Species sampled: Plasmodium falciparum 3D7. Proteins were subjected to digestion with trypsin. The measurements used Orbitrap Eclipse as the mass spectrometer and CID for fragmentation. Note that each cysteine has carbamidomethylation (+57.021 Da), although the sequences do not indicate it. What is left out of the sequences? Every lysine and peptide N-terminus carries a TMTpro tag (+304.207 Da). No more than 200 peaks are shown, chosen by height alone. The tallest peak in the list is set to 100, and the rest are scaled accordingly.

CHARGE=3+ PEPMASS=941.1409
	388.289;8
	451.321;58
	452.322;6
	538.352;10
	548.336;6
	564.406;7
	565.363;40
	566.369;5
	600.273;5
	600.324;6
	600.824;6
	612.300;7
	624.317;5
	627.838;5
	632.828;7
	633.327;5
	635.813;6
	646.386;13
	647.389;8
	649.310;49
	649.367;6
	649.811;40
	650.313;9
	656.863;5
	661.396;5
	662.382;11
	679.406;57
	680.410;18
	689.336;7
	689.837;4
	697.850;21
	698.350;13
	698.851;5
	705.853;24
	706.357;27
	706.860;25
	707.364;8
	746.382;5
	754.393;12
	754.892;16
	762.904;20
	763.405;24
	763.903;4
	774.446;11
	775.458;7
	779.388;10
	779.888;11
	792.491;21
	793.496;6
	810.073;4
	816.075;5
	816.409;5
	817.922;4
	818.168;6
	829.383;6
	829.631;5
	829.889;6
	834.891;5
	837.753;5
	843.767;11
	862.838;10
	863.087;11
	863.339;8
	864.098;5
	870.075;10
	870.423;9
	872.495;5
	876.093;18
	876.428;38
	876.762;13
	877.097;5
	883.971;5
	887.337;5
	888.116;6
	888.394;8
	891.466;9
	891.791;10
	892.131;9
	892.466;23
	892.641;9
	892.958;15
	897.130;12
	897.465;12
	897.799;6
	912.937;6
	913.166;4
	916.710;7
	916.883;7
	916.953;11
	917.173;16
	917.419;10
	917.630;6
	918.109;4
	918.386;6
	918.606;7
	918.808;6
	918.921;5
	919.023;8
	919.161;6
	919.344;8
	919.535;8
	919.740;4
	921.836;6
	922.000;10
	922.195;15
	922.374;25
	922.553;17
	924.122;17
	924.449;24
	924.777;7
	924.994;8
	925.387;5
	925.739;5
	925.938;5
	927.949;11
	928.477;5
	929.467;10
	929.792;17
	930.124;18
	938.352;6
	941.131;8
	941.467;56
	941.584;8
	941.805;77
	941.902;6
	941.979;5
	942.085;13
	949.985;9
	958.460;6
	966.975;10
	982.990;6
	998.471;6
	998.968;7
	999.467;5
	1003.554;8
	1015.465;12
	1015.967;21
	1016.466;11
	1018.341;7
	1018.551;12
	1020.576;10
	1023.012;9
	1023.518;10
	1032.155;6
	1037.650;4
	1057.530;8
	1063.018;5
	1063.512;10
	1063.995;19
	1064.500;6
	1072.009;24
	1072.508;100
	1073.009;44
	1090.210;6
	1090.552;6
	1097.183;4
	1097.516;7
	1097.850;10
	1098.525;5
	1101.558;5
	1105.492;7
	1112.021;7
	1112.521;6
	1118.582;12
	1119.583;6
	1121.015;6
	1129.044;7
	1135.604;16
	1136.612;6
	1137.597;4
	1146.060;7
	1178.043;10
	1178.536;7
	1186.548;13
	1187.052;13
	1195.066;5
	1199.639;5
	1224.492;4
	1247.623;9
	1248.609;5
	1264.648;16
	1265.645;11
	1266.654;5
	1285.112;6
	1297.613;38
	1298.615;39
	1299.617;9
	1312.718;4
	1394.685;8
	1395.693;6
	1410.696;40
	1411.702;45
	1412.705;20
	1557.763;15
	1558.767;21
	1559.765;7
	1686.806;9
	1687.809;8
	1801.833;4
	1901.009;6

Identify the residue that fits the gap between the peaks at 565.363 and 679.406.
The distance between the peaks is 114.043, which fits the residue mass of asparagine (N), 114.043.

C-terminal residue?
Residue: lysine (K).

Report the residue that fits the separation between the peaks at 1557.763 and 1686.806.
The observed gap, 129.043, agrees with the residue mass of glutamate (E), 129.043.

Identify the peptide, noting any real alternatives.
QNVQES[Phospho]NILFEDNNLNNK
Estimated confidence: confident, 99%

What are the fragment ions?
451.32: y1+; 679.41: y3+; 1411.70: b9+ 13C; 565.36: y2+; 1410.70: b9+; 1298.62: b8+ 13C; 1297.61: b8+; 706.36: y9++; 706.86: y9++ 13C; 763.41: y10++ 13C; 1558.77: b10+ 13C; 697.85: y9-NH3++; 1015.97: y14-NH3++; 792.49: y4+; 1412.71: b9+ 13C2; 762.90: y10++; 680.41: y3+ 13C; 1264.65: y8+; 1135.60: y7+; 754.89: y10-NH3++ 13C; 1557.76: b10+; 698.35: y9-NH3++ 13C; 646.39: b3+; 754.39: y10-NH3++; 1118.58: y7-NH3+; 662.38: y3-NH3+; 774.45: b4+; 1265.65: y8+ 13C; 1016.47: y14-NH3++ 13C; 1020.58: y6+; 1686.81: b11+; 1299.62: b8+ 13C2; 1247.62: y8-NH3+; 707.36: y9++ 13C2; 1687.81: b11+ 13C; 647.39: b3+ 13C; 1003.55: y6-NH3+; 1394.69: y9-NH3+; 1129.04: y16-H2O++; 632.83: y8++; 1559.77: b10+ 13C2; 1119.58: y7-NH3+ 13C; 793.50: y4+ 13C; 452.32: y1+ 13C; 1136.61: y7+ 13C; 548.34: y2-NH3+; 1395.69: y9-NH3+ 13C; 698.85: y9-NH3++ 13C2; 1195.07: y17++; 1199.64: b8-H3PO4+; 624.32: y8-NH3++; 661.40: y3-H2O+; 633.33: y8++ 13C; 1266.65: y8+ 13C2; 566.37: y2+ 13C; 1801.83: b12+; 1312.72: b9-H3PO4+; 763.90: y10++ 13C2